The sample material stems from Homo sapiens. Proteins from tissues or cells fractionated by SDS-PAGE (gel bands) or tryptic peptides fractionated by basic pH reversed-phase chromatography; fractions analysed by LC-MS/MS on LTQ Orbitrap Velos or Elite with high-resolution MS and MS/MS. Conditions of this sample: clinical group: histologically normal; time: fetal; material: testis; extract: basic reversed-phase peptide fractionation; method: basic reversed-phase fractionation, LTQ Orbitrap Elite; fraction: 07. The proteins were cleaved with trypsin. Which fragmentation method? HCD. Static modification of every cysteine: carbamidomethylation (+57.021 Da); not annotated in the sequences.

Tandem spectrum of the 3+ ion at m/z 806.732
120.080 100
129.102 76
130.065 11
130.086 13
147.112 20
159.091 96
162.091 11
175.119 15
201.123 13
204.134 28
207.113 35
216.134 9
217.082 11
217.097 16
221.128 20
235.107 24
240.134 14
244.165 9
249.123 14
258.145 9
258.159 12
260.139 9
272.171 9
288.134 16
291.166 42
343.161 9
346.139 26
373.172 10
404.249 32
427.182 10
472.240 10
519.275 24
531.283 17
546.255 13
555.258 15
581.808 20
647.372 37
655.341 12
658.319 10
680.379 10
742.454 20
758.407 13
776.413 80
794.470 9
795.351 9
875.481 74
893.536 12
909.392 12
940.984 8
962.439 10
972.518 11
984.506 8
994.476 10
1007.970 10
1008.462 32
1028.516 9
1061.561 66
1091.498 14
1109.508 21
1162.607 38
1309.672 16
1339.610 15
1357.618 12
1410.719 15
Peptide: FSESSKEGGVTFTWVEKDISGK - 0.99
PTMs: none | Elemental formula: C108H164N26O37 | Bond coverage: 17 of 21 | From protein: Signal transducer and activator of transcription 3 (STAT3, P40763) | Neutral mass: 2417.174 Da | Stretches of unproven order: F1-S2, E3-S4, K6-E7
Peak assignments: imm(F) 120.080, y1-H2O 129.102, y1-NH3 130.086, y1 147.112, imm(W) 159.091, int(VT) 201.123, y2 204.134, a2 207.113, int(SK) 216.134, int(SE) 217.082, b2-H2O 217.097, int(TF-CO) 221.128, b2 235.107, int(KE-H2O) 240.134, int(TF) 249.123, int(KE) 258.145, y5 2+ 260.139, int(TW) 288.134, y3 291.166, int(EGGV) 343.161, b3-H2O 346.139, int(EKD) 373.172, y4 404.249, int(VEKD) 472.240, y5 519.275, y9 2+ 531.283, b11-H2O 2+ 546.255, b11 2+ 555.258, y10 2+ 581.808, y6 647.372, y11 2+ 655.341, y7-H2O 758.407, y7 776.413, b7 795.351, y8 875.481, b9 909.392, y17 2+ 940.984, y18 2+ 984.506, b18 2+ 1007.970, b10 1008.462, y9 1061.561, b11-H2O 1091.498, b11 1109.508, y10 1162.607, y11 1309.672, b13-H2O 1339.610, b13 1357.618, y12 1410.719